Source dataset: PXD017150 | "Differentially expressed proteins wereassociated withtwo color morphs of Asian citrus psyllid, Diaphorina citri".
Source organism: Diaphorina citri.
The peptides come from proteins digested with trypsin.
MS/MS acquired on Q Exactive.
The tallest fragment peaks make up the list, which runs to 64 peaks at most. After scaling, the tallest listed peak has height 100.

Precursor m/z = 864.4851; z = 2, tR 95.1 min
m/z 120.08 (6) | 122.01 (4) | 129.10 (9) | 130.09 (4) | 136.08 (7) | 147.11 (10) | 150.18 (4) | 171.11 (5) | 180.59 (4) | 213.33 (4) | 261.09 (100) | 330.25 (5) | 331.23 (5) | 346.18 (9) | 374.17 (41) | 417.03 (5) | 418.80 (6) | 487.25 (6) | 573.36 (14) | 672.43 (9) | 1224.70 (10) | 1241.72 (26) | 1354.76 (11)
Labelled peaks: 147.11 y1+ | 331.23 y3+ | 573.36 y5+ | 672.43 y6+ | 1241.72 y11+ | 261.09 b2+ | 374.17 b3+ | 129.10 y1-H2O+ | 130.09 y1-NH3+ | 346.18 a3+
Suggested sequence: [Acetyl]-AM[Oxidation]LLNNDILVLEALK
Est. probability: 99%
Modified residues: acetylation on the N-terminus and oxidation on M2; Formula: C77H134N18O24S; Bonds covered: 7 of 14; Source protein: Chorion class high-cysteine HCB protein 13-like (LOC103507681, A0A1S3CYF9); Position in protein: 2-16; Protein's organism: Diaphorina citri; Neutral mass: 1726.956 Da; Order not shown by the fragments: A1-M2, N5-L9, L11-E12, A13-L14